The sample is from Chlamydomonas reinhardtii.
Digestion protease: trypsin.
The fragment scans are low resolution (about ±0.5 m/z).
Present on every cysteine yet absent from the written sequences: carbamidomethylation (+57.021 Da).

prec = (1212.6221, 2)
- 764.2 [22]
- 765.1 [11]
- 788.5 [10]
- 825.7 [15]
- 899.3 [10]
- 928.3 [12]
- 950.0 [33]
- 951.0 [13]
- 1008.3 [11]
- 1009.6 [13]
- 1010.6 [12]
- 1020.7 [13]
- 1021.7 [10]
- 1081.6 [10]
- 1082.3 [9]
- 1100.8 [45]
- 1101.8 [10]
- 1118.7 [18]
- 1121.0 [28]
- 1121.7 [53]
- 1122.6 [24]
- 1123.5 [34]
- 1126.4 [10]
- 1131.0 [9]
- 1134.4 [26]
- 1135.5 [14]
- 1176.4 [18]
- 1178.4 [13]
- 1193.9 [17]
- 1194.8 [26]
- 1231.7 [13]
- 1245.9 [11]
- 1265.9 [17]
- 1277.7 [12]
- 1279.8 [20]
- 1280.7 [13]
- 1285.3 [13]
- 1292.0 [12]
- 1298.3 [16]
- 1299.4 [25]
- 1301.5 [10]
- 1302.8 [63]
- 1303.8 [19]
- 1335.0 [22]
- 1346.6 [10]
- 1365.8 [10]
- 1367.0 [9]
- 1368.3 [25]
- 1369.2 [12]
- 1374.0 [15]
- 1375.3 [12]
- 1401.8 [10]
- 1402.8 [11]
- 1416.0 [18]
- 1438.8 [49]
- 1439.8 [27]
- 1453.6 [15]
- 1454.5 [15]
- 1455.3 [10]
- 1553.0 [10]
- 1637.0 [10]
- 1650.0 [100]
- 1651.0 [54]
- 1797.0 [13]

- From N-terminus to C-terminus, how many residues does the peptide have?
  22 residues in total.

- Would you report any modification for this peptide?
  No modification to report.

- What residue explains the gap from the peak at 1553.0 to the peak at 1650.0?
  Here the gap is 97.0, a match for proline (P) with its residue mass of 97.1.

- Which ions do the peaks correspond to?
    788.5 y8
  1118.7 y11
  1231.7 y12
  1302.8 y13
  1416.0 y14
  1553.0 y15
  1650.0 y16
  825.7 y16^2
  1797.0 y17
  899.3 y17^2
  1008.3 y19^2
  1009.6 b8
  1193.9 b10
  1637.0 b14
  1402.8 b12-H2O
  1303.8 y13 13C
  1651.0 y16 13C

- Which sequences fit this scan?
  YVFFAFPHIAINSEGEVGAISR [99%]

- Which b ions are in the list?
  b8, b10 and b14.

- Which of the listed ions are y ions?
  y8, y11, y12, y13, y14, y15, y16, y17 and y19.

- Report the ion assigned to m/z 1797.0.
  The peak at m/z 1797.0 comes from y17, that is, the last 17 residues (FPHIAINSEGEVGAISR), charge 1+.